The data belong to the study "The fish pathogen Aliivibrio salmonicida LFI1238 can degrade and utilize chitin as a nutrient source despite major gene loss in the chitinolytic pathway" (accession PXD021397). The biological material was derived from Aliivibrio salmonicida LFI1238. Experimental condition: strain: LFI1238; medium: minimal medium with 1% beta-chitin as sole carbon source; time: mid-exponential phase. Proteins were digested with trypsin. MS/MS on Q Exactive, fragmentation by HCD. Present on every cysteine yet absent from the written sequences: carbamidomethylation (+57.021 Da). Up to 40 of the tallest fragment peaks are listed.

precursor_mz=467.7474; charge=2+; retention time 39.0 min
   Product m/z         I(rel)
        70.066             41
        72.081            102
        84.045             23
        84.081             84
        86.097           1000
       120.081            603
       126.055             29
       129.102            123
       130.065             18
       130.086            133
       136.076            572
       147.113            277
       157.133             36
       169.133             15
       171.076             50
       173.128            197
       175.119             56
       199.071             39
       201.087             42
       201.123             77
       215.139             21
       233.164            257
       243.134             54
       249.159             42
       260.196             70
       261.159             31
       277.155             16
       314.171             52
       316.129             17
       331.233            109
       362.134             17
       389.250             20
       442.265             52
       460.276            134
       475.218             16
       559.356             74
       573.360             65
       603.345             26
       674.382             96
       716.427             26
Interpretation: (-17.03)-QSYLEAIK
Est. probability: 99%
Modifications: cyclisation to pyroglutamate on the N-terminus | Monoisotopic mass: 933.4807 Da | Explained intensity: 63% | Backbone bonds with an ion: 6 of 7 | Protein match: Phosphotransferase enzyme II, A component (VSAL_II0825, B6ES93) | Protein's organism: Aliivibrio salmonicida | Stretches of unproven order: Q1-S2
Annotated peaks: immonium L/I (86.097), immonium Y (136.076), y1 (147.113), y4 (460.276), y1-NH3 (130.086), y1-H2O (129.102), y3 (331.233), immonium K-NH3 (84.081), y2 (260.196), y5 (573.360), internal-LE (243.134), y4-H2O (442.265), internal-LEA (314.171), a2 (171.076), internal-EA (201.087), internal-YL-CO (249.159), b2 (199.071), a1 (84.045), internal-LE-CO (215.139), b3 (362.134), internal-YL (277.155), b4 (475.218)